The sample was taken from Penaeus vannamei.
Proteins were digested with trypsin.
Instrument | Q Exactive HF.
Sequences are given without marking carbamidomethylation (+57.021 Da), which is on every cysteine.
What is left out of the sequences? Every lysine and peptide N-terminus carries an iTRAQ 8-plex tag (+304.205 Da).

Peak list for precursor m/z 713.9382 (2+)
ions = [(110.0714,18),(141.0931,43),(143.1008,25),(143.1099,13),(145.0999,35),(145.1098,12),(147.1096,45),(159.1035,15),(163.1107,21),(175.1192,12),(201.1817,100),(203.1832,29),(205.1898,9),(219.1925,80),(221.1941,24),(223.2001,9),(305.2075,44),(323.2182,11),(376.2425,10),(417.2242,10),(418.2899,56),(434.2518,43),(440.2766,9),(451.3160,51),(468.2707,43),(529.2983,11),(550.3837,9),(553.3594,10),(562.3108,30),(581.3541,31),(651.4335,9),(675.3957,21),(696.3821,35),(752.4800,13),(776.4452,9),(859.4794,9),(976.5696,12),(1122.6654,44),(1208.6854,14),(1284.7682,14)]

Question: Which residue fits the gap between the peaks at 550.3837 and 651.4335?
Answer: The spacing comes out at 101.0498. That corresponds to threonine (T), residue mass 101.0477.

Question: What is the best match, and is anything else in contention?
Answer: EQLTTVK (confidence 99%)

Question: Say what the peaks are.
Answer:
434.2518	b1
451.3160	y1
550.3837	y2
562.3108	b2
651.4335	y3
675.3957	b3
752.4800	y4
776.4452	b4
859.4794	b5-H2O
976.5696	b6

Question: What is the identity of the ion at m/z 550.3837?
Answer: The peak at m/z 550.3837 is assigned to y2, which represents the last 2 residues (VK), charge 1+.

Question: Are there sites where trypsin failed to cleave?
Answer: There are none.